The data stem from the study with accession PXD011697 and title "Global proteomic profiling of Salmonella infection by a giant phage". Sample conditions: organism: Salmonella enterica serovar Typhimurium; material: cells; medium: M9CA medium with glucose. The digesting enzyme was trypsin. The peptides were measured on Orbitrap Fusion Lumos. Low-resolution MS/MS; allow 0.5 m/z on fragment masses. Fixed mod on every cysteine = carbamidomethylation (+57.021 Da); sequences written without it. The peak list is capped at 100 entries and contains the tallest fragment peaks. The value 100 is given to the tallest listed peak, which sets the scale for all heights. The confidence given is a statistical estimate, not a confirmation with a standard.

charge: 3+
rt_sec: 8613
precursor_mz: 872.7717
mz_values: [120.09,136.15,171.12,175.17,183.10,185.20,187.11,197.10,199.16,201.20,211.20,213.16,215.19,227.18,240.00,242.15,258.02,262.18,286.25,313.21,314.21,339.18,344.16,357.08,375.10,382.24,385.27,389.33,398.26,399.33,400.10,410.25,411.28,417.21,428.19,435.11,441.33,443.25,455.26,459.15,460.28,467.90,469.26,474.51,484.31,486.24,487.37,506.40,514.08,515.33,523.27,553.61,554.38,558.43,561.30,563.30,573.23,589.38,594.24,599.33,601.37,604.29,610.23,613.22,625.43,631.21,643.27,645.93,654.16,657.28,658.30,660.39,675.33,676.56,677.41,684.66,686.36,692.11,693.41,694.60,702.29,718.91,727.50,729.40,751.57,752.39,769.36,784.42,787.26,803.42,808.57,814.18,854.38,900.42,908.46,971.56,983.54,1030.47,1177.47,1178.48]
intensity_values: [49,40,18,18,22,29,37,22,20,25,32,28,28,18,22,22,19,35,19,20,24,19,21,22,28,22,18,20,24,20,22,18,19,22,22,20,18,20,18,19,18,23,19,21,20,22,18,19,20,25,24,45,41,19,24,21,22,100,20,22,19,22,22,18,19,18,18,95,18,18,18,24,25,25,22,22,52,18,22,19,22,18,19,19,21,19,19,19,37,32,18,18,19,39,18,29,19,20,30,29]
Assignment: DHDTGVSPVFAGGIEYAITPEIATR [80%]
Interpreted peaks:
- 120.09: immonium F
- 136.15: immonium Y
- 175.17: y1
- 313.21: b6²⁺
- 443.25: y4-NH3
- 469.26: b4
- 589.38: y5
- 686.36: y6
- 769.36: y7-H2O
- 787.26: y7
- 900.42: y8
- 908.46: b9
- 971.56: y9